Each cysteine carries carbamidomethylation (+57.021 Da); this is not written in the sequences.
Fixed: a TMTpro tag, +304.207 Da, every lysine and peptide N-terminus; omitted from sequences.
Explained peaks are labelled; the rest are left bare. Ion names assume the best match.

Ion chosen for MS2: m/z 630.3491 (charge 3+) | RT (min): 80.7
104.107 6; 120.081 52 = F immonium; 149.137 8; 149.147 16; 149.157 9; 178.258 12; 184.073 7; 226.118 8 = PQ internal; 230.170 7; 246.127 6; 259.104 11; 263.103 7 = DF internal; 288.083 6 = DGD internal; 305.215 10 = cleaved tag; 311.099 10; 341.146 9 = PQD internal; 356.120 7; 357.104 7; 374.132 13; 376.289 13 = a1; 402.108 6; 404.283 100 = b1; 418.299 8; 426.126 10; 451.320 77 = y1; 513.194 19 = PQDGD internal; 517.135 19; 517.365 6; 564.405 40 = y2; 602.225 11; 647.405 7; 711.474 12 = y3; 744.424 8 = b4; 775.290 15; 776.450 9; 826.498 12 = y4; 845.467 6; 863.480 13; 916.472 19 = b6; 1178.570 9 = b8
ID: VPQDGDFDFLK, probability 99%
Chemical formula: C75[13C]14H135N15[15N]4O25
Theoretical neutral mass: 1888.0228 Da
Precursor mass error: +1.4 ppm
Stretches of unproven order: P2-D4, G5-D6

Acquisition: Species sampled: Mus musculus. Recorded for this sample: material: heart. The digest was prepared with trypsin. Spectra were acquired by HCD fragmentation; the instrument was Orbitrap Fusion Lumos.